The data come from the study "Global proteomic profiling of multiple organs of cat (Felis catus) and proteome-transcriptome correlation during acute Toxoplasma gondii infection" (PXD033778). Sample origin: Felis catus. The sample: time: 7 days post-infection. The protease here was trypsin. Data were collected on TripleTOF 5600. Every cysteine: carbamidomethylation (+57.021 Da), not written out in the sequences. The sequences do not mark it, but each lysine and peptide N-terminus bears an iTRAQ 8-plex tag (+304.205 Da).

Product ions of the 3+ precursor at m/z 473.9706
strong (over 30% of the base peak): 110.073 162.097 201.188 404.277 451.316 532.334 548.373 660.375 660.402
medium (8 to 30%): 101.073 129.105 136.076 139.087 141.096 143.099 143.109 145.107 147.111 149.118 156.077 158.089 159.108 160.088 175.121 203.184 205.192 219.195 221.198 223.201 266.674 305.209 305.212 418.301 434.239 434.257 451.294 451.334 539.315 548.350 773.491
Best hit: VQQLVPK - probable, 90%
Modified residues: only the fixed ones
Calculated mass: 1418.9071 Da
Matched intensity: 29%
Cleavages seen: 6 of 6
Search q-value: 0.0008
Species: Felis catus
Observed mass: 1418.890 Da
Stretches of unproven order: none
Annotation: 451.316 y1 | 548.373 y2 | 404.277 b1 | 532.334 b2 | 660.402 b3 | 773.491 b4 | 305.212 intact tag